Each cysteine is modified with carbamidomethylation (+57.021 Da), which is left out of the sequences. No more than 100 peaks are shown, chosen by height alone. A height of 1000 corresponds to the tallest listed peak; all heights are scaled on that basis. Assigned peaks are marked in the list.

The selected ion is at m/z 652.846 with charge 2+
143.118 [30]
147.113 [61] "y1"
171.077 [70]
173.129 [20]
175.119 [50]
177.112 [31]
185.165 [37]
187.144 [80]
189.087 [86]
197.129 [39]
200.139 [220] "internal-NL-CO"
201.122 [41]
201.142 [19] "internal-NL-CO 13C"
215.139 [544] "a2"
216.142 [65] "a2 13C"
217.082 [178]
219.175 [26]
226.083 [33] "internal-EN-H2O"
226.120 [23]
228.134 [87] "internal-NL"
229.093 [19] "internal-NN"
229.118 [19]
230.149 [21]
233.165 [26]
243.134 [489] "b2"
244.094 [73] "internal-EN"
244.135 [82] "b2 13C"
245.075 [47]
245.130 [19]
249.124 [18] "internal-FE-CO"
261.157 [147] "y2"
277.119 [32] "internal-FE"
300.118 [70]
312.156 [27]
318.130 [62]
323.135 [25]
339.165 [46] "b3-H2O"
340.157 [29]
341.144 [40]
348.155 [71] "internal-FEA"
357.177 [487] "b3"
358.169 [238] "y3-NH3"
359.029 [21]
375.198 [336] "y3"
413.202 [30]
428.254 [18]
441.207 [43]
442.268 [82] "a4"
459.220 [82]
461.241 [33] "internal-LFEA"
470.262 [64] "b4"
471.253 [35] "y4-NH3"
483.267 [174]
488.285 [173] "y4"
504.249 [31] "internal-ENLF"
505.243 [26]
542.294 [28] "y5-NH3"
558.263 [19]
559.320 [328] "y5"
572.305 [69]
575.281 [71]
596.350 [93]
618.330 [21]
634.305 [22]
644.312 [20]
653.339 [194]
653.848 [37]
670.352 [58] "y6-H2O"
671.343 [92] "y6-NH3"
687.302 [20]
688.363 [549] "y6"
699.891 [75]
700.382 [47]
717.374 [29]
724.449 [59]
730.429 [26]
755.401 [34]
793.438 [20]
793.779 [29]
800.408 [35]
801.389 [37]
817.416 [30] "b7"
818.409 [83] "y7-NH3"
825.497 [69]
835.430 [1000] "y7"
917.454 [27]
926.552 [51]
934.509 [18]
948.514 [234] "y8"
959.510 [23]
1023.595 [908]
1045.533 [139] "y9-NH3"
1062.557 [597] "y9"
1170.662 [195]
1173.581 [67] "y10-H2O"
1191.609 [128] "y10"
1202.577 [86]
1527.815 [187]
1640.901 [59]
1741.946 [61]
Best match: LENLFEALNNK - almost certain, 99%
Mods: none
Elemental formula: C58H93N15O19
Calculated monoisotopic mass: 1303.6772 Da
Matched intensity: 62%
Bonds covered: 10 of 10
Protein match: Caspase-14 (CASP14, P31944)
Location: 105-115
Organism: Homo sapiens

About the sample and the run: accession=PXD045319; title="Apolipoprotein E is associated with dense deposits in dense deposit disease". In terms of species, the sample is from Homo sapiens. Sample conditions: material: laser-microdissected glomeruli (FFPE kidney biopsy); clinical group: C3 glomerulonephritis. The digesting enzyme was trypsin.